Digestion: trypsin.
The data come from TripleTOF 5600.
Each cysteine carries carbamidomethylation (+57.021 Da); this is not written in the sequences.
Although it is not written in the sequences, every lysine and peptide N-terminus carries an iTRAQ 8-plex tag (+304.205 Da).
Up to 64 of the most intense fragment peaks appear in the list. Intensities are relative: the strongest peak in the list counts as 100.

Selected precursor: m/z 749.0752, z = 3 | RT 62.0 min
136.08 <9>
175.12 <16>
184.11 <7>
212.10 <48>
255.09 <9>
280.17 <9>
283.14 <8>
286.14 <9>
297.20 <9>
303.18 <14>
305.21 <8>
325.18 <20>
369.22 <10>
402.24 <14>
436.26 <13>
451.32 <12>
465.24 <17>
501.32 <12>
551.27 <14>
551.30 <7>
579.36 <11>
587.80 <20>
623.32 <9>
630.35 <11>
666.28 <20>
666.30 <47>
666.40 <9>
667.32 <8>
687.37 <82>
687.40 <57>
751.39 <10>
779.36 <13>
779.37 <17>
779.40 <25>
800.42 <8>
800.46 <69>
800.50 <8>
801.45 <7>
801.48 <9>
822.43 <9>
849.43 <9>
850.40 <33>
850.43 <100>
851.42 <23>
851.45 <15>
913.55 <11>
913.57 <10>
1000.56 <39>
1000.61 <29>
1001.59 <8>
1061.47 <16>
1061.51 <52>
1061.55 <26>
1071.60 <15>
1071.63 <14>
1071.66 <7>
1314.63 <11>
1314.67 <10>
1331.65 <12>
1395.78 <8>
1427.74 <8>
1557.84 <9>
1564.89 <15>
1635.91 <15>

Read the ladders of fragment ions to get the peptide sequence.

The precursor appears at m/z 749.0752 with charge 3+; its neutral mass is 2244.204 Da.

y ions read from the C-terminal end; the starting point is water plus a proton (19.018):
y1 175.12: +156.10 = R
y(n) 303.18: +128.06 = a mass that would fit Q, or A + G
y(n) 402.24: +99.06 = V
y(n) 501.32: +99.08 = V
y(n) 630.35: +129.03 = E
y(n) 687.37: +57.02 = G
y(n) 800.46: +113.09 = L/I
y(n) 913.55: +113.09 = L/I
y(n) 1071.60: +158.05 = a mass that would fit A + S, or G + T
y(n) 1395.78: +324.18 = unidentified residues
Subtracting the last y ion from MH+: 849.43 = unidentified residues

The b ions, taken from the N-terminus, build up from a proton (1.007):
b1 436.26: +435.25 = M with the terminal +304.21
b2 551.27: +115.01 = a gap consistent with D
b3 666.30: +115.03 = D
b4 779.40: +113.10 = L/I
b5 850.43: +71.03 = A
b7 1061.51: +211.08 = a mass that would fit N + P

Given the precursor mass, the b ion at 1061.51 and the y ion at 1071.60 break bonds that are 113.11 apart: L/I

These steps get as far as M[gap 115.01]DLA[gap 211.08]L[gap 158.05]LLGEVV[gap 128.06]R, leaving the gaps open. L is written for L/I.

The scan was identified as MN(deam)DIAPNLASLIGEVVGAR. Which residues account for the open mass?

Gap 115.01 -> N(deam) (115.027)
Gap 211.08 -> PN (211.096)
Gap 158.05 -> AS (158.069)
Gap 128.06 -> GA (128.059)
Whole peptide: calculated 2244.209 Da, measured 2244.204.

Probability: 0.99
Identified fragments:
y1	175.12
PN-28 internal	184.11
PN internal	212.10
APN internal	283.14
GEV internal	286.14
y3	303.18
cleaved tag	305.21
PNL internal	325.18
y4	402.24
b1	436.26
y5	501.32
b2	551.27
y6	630.35
b3	666.30
y7	687.37
a4	751.39
b4	779.40
y8	800.46
a5	822.43
b5	850.43
y9	913.55
y10	1000.56
b7	1061.51
y11	1071.60
b10-18	1314.67
y14	1395.78
b11-18	1427.74